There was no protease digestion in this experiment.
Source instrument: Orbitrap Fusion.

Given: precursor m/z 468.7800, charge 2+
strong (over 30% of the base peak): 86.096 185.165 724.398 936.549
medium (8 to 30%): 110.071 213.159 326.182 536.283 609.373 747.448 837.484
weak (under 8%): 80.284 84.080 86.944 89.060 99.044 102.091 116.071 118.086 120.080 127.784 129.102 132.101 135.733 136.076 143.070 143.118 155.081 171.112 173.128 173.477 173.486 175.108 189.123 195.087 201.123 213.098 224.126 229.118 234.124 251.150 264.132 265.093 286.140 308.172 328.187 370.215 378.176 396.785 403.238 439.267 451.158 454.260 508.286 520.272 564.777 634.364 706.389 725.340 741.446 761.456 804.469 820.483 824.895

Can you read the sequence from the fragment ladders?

The precursor at m/z 468.7800, charge 2+, has a neutral mass of 935.545 Da.

y-ion series, C-terminus onward, starting at 19.018 (water plus a proton):
y1 132.101: +113.083 = L/I
y2 189.123: +57.022 = G
y3 326.182: +137.059 = H
y4 439.267: +113.085 = L/I
y6 609.373: +170.106 = maybe A + V, or G + L/I; order not shown
y7 724.398: +115.025 = D
y8 837.484: +113.086 = L/I
Remainder from the last y ion to MH+: 99.07 = V

b series (read from the N-terminus; start 1.007, a proton):
b2 213.159: +212.152 = maybe L/I + V; order not shown
b3 328.187: +115.028 = D

Reading, N- to C-terminus: VLD<170.106>LHGL (unresolved stretches are given as masses). L stands for leucine or isoleucine, which have the same mass.

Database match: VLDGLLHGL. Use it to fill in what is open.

- GL: calculated 170.106, observed 170.106
The peptide's calculated mass is 935.544 Da.

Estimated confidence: almost certain
Labelled peaks: 86.096: Imm-L/I, 110.071: Imm-H, 132.101: y1, 171.112: y2-H2O, 185.165: a2, 189.123: y2, 195.087: int HG, 201.123: int LD-CO, 213.159: b2, 229.118: int LD, 251.150: int LH, 286.140: int LDG, 308.172: y3-H2O, 326.182: y3, 328.187: b3, 439.267: y4, 609.373: y6, 706.389: y7-H2O, 724.398: y7, 837.484: y8, 936.549: precursor